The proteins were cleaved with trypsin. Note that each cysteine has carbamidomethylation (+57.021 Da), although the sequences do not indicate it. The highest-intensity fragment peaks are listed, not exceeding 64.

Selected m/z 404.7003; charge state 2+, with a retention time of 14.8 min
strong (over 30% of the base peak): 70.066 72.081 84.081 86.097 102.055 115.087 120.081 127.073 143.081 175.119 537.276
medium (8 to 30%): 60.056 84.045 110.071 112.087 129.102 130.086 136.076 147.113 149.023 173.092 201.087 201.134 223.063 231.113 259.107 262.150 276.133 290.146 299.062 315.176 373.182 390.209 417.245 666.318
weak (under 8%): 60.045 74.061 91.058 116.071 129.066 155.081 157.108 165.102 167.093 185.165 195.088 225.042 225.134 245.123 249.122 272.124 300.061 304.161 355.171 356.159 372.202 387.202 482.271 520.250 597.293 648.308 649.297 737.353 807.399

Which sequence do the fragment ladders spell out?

A precursor at m/z 404.7003 with charge 2+ means a neutral mass of 807.386 Da.

y ions read from the C-terminal end; the starting point is water plus a proton (19.018):
y1 175.119: +156.101 = R
y2 262.150: +87.031 = S
y3 390.209: +128.059 = Q
y4 537.276: +147.067 = F
y5 666.318: +129.042 = E
y6 737.353: +71.035 = A
What is left from the last y ion to MH+: 71.04 = A

The b-ion series, read from the N-terminus, with a start of 1.007 (one proton):
b2 143.081: +142.074 = a mass that would fit A + A
b3 272.124: +129.043 = E

The matched peptide is AAEFQSR, calculated mass 807.388 Da.

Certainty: 0.99
Labelled peaks:
mz,ion
60.05,Imm-S
84.05,Imm-E-H2O
102.06,Imm-E
112.09,Imm-R-NH3
115.09,a2
120.08,Imm-F
143.08,b2
157.11,y1-H2O
175.12,y1
245.12,y2-NH3
262.15,y2
272.12,b3
372.20,y3-H2O
373.18,y3-NH3
390.21,y3
520.25,y4-NH3
537.28,y4
648.31,y5-H2O
649.30,y5-NH3
666.32,y5
737.35,y6